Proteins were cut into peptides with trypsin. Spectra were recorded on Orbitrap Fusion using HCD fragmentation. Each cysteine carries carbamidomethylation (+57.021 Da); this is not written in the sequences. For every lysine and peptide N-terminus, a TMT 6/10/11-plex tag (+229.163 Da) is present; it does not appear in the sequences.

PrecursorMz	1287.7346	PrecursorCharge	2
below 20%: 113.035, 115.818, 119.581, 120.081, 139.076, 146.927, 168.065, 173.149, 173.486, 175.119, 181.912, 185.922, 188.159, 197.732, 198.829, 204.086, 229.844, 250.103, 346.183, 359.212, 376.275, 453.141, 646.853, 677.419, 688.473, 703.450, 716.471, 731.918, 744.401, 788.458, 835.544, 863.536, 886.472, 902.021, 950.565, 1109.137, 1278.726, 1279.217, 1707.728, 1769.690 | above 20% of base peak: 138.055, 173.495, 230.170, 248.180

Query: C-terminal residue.
Arginine, i.e. R.

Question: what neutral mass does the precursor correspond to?
The expression (m/z − 1.00728) × 2 evaluates to 2573.455 Da.

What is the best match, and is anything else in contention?
EKFSPLTSNLINLLAENGR
Certainty: near certain, 99%

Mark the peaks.
120.081 (immonium F) | 175.119 (y1) | 230.170 (cleaved tag) | 346.183 (y3) | 359.212 (b1) | 688.473 (a2) | 716.471 (b2) | 731.918 (b9^2+) | 788.458 (b10^2+) | 835.544 (a3) | 863.536 (b3) | 886.472 (y8) | 902.021 (b12^2+) | 950.565 (b4) | 1278.726 (parent-H2O^2+) | 1279.217 (parent-NH3^2+)

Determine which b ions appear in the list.
b1, b2, b3, b4, b9, b10 and b12.